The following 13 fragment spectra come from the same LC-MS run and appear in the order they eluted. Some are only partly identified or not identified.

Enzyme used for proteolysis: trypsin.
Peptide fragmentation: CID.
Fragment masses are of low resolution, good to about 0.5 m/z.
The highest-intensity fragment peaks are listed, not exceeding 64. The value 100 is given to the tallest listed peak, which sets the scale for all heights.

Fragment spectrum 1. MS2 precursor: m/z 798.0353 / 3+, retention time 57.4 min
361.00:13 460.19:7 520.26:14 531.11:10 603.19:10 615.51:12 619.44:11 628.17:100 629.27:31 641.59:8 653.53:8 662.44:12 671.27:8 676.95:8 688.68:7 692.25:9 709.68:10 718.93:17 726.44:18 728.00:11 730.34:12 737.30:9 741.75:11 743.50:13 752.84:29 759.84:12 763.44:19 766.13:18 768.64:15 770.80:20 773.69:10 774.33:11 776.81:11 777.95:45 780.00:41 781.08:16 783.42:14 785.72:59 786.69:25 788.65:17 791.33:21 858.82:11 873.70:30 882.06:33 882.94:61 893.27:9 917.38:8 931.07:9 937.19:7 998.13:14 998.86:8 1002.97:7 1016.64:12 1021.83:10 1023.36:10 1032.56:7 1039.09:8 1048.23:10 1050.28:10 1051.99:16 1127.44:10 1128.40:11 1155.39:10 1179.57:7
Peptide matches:
* KDLYAN[Deamidated]NVMSGGTTM[Oxidation]YPGIADR selected as M+1 [0.25]
* KDLYANN[Deamidated]VMSGGTTM[Oxidation]YPGIADR selected as M+1 [0.20]
* KDLYAN[Deamidated]N[Deamidated]VMSGGTTM[Oxidation]YPGIADR [0.15]
* other [0.40]
A deamidated peptide is hard to tell from a heavier isotope of the unmodified one.
Peak labels for the leading candidate:
- y3, 361.00
- b8++, 460.19
- b4 or y9++, 520.26
- y5, 531.11
- y6, 628.17
- y6 M+1, 629.27
- y13++, 671.27
- b13++, 676.95
- y7-NH3, 774.33
- y7, 791.33
- b16++, 882.06
- b17++, 931.07
- b9-H2O, 1032.56
- b9, 1050.28
- y11-H2O, 1179.57

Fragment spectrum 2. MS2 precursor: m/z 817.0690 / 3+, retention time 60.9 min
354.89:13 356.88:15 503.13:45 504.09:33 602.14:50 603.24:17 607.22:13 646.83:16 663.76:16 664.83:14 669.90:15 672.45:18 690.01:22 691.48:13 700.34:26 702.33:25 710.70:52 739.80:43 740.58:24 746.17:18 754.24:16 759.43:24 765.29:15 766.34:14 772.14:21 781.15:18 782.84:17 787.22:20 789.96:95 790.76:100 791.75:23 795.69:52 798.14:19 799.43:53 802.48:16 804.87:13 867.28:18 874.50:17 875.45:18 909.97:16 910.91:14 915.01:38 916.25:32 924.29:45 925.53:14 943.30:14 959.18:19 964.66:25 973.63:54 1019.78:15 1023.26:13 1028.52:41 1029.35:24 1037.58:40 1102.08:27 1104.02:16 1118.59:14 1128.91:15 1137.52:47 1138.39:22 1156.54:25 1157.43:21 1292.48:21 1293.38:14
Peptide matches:
* KLETDISQIQGEM[Oxidation]EDIVQEAR selected as M+1 [0.90]
Theoretical neutral mass: 2447.1850 Da
Peak labels:
- y4, 503.13
- y5, 602.14
- y5 M+1, 603.24
- b11++, 607.22
- y11++, 646.83
- b6, 700.34
- y12++, 710.70
- b7, 787.22
- b15++, 867.28
- b16-H2O++, 915.01
- b16++, 924.29
- b17++, 973.63
- b9, 1028.52
- b9 M+1, 1029.35
- b18++, 1037.58
- b19++, 1102.08
- y19++, 1104.02
- b20++, 1137.52
- b10, 1156.54
- b10 M+1, 1157.43
- y11, 1292.48
- y11 M+1, 1293.38

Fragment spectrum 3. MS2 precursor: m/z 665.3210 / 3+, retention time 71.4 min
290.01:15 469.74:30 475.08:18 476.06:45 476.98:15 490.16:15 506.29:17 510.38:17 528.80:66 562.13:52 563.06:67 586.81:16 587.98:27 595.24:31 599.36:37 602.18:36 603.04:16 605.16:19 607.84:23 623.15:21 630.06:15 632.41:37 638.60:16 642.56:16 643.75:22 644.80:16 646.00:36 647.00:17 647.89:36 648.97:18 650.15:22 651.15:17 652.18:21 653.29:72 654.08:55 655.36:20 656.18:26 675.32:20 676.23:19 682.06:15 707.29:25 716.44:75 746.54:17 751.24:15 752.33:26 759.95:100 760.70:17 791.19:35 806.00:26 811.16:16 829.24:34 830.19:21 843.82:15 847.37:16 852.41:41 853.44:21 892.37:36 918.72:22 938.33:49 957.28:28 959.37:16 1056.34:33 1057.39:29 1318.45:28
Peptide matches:
* GTGGVDTAAVGAVFDISN[Deamidated]ADR [0.90]
Theoretical neutral mass: 1992.9389 Da
Precursor mass error: +1.2 ppm
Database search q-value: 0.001
Peak labels:
- y2, 290.01
- y8++, 469.74
- y4, 476.06
- y4 M+1, 476.98
- b13++, 528.80
- y5, 563.06
- b7, 587.98
- b14++, 602.18
- y12++, 632.41
- b16-H2O++, 707.29
- b16++, 716.44
- b17++, 759.95
- y7, 791.19
- b10, 829.24
- b10 M+1, 830.19
- b19-H2O++, 843.82
- y19++, 918.72
- y8, 938.33
- b12, 957.28
- b13, 1056.34
- b15, 1318.45

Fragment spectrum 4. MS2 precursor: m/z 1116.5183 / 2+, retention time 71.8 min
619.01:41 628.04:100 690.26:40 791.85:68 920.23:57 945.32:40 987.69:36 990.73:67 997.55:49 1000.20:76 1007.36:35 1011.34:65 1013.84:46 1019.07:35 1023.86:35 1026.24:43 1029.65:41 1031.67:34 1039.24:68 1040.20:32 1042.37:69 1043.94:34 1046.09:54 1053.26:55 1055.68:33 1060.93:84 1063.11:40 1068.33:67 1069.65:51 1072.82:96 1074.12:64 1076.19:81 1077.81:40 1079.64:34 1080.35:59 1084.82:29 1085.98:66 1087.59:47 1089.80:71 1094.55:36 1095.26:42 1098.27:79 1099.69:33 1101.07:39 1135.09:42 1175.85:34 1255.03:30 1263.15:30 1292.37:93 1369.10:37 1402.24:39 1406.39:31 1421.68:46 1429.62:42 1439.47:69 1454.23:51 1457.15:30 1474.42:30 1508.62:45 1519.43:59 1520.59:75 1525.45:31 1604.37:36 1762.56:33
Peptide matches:
* NDLQLQVQ[Deamidated]SEADSLADAEER [0.55]
* other [0.45]
Peak labels:
- y5, 619.01
- y6, 690.26
- y17++, 945.32
- y10, 1076.19
- y12, 1292.37
- y13, 1421.68
- b13, 1429.62
- y14, 1520.59

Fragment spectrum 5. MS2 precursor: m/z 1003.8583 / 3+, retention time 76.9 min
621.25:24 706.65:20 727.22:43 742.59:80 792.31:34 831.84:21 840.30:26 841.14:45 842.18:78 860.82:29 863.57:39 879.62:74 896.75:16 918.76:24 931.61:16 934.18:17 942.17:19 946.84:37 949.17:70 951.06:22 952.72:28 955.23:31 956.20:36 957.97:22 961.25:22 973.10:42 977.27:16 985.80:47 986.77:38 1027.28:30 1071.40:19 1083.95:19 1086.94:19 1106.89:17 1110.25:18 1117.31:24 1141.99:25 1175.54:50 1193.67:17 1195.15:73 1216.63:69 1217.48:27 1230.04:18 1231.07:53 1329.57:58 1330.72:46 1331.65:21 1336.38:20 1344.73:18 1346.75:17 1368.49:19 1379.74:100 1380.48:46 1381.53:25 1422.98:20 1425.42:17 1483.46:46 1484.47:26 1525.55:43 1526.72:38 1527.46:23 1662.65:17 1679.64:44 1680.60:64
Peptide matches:
* HIADLAGNPDLVLPVPAFNVIN[Deamidated]GGSHAGNK selected as M+1 [0.85]
* other [0.15]
Theoretical neutral mass: 3007.5516 Da
Peak labels:
- b6, 621.25
- y8, 727.22
- y15++, 742.59
- b8 or y16++, 792.31
- y17++, 840.30
- y9, 842.18
- y18++, 896.75
- y19++, 946.84
- y10, 955.23
- y29+++, 957.97
- b20++, 1027.28
- b21++, 1083.95
- b11, 1117.31
- b22++, 1141.99
- y25++, 1230.04
- b13, 1329.57
- b13 M+1, 1330.72
- y14-H2O, 1368.49
- y28++, 1379.74
- y15, 1483.46
- y15 M+1, 1484.47
- b15, 1525.55
- b15 M+1, 1526.72
- y17-NH3, 1662.65
- y17, 1679.64

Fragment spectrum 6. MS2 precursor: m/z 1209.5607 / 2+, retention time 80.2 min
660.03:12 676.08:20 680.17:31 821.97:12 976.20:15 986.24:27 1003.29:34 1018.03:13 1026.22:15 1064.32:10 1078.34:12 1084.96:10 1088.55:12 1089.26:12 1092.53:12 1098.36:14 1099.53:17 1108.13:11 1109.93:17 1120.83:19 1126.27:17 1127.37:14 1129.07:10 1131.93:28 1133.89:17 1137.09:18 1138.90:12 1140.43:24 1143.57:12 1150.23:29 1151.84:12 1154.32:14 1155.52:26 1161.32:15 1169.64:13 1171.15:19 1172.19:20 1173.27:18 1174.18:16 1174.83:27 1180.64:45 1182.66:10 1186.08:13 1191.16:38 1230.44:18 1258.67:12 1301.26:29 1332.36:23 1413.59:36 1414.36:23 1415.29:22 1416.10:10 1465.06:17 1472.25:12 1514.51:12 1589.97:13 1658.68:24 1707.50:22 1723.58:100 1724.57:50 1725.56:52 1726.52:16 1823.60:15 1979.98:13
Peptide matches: unknown

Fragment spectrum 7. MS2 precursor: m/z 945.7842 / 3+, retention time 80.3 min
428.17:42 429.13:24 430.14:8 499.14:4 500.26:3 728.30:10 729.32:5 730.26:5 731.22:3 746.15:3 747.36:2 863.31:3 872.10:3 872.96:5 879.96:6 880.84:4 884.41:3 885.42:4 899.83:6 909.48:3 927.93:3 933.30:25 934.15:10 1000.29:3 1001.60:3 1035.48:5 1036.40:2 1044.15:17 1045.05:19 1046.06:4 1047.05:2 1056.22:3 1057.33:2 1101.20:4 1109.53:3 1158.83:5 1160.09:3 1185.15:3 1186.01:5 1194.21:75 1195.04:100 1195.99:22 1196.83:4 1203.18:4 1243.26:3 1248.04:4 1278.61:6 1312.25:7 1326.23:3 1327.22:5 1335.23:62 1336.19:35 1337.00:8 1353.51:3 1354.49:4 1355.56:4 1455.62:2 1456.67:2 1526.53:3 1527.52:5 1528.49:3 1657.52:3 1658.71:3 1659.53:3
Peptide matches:
* IVEYLQSYDEITAMTGDGVNDAPALK with a sodium ion in place of a proton (+21.982 Da); the site is not settled [0.40]
* other [0.60]
Peak labels:
- y4, 428.17
- y7, 728.30
- y9, 884.41
- y20++ or b19-H2O++, 1045.05
- y21++, 1109.53
- y24++, 1312.25

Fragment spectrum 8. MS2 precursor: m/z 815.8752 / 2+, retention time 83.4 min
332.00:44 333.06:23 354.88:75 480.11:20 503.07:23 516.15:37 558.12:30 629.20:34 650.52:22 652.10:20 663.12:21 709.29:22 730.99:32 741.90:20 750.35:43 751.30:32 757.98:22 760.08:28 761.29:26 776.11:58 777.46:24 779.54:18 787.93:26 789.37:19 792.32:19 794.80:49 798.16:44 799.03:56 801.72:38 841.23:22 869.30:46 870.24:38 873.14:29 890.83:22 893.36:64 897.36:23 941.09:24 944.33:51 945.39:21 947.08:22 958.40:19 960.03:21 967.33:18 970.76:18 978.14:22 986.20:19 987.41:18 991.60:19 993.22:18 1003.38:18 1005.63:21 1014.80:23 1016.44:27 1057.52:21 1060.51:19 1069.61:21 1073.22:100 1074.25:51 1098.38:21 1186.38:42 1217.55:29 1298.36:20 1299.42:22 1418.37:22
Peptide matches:
* ICDLLSDFDEFSAR [0.99]
Theoretical neutral mass: 1629.7345 Da
Precursor mass error: +0.8 ppm
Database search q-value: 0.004
Peak labels:
- b3, 332.00
- y3, 333.06
- y4, 480.11
- b5, 558.12
- b7, 760.08
- y8, 986.20
- y9, 1073.22
- y9 M+1, 1074.25
- y10, 1186.38
- b11, 1298.36
- y11, 1299.42

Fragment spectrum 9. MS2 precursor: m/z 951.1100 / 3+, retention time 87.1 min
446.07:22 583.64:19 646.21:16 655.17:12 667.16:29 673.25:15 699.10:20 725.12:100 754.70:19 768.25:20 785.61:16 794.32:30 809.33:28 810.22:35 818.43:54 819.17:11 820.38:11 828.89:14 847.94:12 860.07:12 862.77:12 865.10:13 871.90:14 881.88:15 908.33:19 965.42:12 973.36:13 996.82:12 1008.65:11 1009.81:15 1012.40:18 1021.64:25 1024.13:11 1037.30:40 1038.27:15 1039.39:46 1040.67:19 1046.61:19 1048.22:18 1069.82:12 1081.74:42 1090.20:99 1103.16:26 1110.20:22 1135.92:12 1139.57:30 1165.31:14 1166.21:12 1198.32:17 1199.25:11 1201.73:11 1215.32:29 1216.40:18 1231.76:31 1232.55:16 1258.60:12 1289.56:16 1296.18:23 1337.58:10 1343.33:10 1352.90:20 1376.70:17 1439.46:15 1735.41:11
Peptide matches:
* EN[Deamidated]DDVVSEDLVQQDVQDLYEAGELK [0.50]
* ENDDVVSEDLVQQDVQDLYEAGELK selected as M+1 [0.35]
* other [0.15]
Peak labels for the leading candidate:
- y4, 446.07
- y6, 646.21
- b6-H2O, 655.17
- b6 or b12++, 673.25
- y13++, 754.70
- b14++, 794.32
- y7, 809.33
- y14++, 818.43
- b17++, 965.42
- y9, 1037.30
- y9 M+1, 1038.27
- y18++, 1046.61
- y19++, 1090.20
- y20++, 1139.57
- y10, 1165.31
- y10 M+1, 1166.21
- b11-H2O, 1198.32
- b11-H2O M+1, 1199.25
- b22++, 1231.76

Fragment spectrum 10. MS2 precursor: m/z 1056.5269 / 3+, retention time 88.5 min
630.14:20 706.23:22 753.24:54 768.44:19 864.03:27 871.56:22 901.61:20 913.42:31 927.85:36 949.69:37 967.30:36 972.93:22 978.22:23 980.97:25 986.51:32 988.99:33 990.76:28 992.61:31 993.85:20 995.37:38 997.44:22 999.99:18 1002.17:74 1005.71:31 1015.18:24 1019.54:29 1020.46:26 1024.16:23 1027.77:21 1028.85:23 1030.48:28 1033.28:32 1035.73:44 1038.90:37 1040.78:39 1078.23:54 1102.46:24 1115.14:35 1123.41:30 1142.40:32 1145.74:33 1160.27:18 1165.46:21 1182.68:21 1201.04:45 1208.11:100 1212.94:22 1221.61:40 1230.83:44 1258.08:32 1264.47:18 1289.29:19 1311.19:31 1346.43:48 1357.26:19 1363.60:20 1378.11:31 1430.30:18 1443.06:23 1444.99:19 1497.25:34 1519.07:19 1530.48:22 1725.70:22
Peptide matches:
* THTQDAVPLTLGQEFSGYVQQVQYAMVR selected as M+1 [0.45]
* THTQDAVPLTLGQEFSGYVQQVQ[Deamidated]YAMVR [0.05]
* other [0.50]
A deamidated peptide is hard to tell from a heavier isotope of the unmodified one.
Peak labels for the leading candidate:
- b7, 753.24
- y16++, 967.30
- y17++, 995.37
- y19++, 1102.46
- b22++, 1201.04
- y21++, 1208.11
- y10, 1221.61
- b23++, 1264.47
- b24++, 1346.43
- b16, 1725.70

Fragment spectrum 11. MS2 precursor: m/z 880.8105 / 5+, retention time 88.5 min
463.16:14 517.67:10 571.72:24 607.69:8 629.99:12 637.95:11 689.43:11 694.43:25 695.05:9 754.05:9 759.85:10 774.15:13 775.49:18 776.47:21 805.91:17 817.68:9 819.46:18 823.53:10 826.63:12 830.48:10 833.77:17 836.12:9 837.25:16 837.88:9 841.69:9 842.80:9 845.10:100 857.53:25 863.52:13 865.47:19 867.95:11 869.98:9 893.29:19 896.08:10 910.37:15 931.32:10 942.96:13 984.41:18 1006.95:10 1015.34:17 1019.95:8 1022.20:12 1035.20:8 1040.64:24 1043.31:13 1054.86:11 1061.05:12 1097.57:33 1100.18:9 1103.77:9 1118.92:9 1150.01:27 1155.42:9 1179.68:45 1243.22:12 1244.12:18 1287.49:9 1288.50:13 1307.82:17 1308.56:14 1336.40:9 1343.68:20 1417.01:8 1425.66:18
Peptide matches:
* RHPYFYAPELLYYAEQYNEILTQCCAEADKESCLTPK [0.80]
* other [0.20]
Peak labels:
- b10++, 637.95
- b11++, 694.43
- b13++, 857.53
- y31+++, 1179.68
- y22++, 1244.12
- y23++, 1308.56
- y25++, 1425.66

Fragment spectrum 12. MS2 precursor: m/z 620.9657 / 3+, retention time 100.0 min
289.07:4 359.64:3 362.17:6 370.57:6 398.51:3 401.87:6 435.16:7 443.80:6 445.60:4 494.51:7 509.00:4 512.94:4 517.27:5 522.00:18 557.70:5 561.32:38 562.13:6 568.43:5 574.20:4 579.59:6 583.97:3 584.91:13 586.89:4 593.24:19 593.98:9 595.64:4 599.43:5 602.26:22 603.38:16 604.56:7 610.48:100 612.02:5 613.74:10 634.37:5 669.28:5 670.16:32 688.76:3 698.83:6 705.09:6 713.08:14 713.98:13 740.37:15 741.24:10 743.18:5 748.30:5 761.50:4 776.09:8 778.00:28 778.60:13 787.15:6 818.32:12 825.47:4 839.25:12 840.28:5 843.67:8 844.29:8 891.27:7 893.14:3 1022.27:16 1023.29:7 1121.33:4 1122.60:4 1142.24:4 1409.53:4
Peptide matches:
* FGVEQ[Deamidated]DVDMVFASFIR [0.90]
Theoretical neutral mass: 1859.8764 Da
Precursor mass error: -0.6 ppm
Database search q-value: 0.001
Peak labels:
- y6++, 370.57
- y3, 435.16
- y4, 522.00
- b10++, 561.32
- y5, 593.24
- b12++, 670.16
- y6, 740.37
- b7, 776.09
- y7, 839.25
- y7 M+1, 840.28
- b15++, 843.67
- b8, 891.27
- b9, 1022.27
- b9 M+1, 1023.29
- b10, 1121.33

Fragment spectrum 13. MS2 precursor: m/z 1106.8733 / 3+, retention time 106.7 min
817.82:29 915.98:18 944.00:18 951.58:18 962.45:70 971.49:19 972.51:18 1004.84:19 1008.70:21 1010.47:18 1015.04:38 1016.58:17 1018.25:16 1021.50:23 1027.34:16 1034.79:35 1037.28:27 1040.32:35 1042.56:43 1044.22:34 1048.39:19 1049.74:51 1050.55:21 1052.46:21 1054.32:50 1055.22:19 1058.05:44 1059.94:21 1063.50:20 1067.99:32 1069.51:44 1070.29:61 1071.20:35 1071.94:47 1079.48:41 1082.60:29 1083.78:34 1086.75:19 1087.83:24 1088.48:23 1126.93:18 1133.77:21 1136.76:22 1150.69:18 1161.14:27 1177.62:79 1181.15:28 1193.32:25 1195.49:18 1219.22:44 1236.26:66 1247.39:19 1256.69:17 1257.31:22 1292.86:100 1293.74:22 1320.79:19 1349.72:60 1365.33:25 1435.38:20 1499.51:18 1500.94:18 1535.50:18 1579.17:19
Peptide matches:
* TAFDDAIAELDTLNEDSYKDSTLIM[Oxidation]Q[Deamidated]LLR [0.25]
* TAFDDAIAELDTLNEDSYKDSTLIM[Oxidation]QLLR selected as M+1 [0.15]
* TAFDDAIAELDTLN[Deamidated]EDSYKDSTLIM[Oxidation]QLLR [0.10]
* other [0.50]
Peak labels for the leading candidate:
- y25+++, 962.45
- y27+++, 1049.74
- y18++, 1079.48
- y19++, 1136.76
- y20++, 1193.32
- y23++, 1349.72